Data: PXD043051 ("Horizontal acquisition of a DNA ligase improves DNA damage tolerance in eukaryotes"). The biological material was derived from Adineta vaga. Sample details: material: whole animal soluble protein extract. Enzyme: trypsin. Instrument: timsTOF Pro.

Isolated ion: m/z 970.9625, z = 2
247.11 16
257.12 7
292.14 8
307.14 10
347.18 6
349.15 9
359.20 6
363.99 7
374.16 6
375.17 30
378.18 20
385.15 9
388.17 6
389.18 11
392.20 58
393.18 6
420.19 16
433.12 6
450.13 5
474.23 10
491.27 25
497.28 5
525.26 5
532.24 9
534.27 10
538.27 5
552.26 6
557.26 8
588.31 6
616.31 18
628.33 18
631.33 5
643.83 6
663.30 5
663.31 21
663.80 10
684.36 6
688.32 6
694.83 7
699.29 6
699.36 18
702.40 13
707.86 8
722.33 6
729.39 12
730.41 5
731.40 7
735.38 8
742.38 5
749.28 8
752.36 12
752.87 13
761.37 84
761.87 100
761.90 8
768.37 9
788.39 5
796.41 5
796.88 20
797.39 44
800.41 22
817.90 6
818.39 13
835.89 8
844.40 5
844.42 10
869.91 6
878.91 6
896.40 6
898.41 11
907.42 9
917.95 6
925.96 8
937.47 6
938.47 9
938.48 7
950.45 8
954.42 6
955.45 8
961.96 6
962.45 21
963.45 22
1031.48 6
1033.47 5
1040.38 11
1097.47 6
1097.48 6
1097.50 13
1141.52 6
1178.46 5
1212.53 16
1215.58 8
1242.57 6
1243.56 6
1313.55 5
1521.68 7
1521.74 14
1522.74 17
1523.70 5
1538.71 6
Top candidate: GAGYAPVLDC[Carbamidomethyl]HTAHIAC[Carbamidomethyl]K
Est. probability: 99%
Chemical formula: C83H129N25O25S2; Theoretical neutral mass: 1939.9033 Da; Precursor error: +3.7 ppm; Intensity explained: 54%; Neutral mass: 1939.910 Da; Residues the ladder does not order: G1-Y4, P6-V7, C17-K18
Ion assignments:
- y2, 307.14
- b4, 349.15
- y3, 378.18
- internal GYAP, 389.18
- a5, 392.20
- b5, 420.19
- y4-NH3, 474.23
- y4, 491.27
- a7, 588.31
- b7, 616.31
- y5, 628.33
- y11^2, 663.31
- y6, 699.36
- internal PVLDC[Carbamidomethyl]H, 722.33
- b8, 729.39
- y13-H2O^2, 752.36
- y13-NH3^2, 752.87
- y13^2, 761.37
- y13^2+i, 761.87
- y14^2, 796.88
- y7, 800.41
- b16^2, 817.90
- b9, 844.42
- y15-NH3^2, 869.91
- y16-NH3^2, 898.41
- y8, 937.47
- precursor-H2O^2, 961.96
- precursor-NH3^2, 962.45
- y9, 1097.50
- b11, 1141.52
- y10, 1212.53
- b12, 1242.57
- y13, 1521.74
- y13+i, 1522.74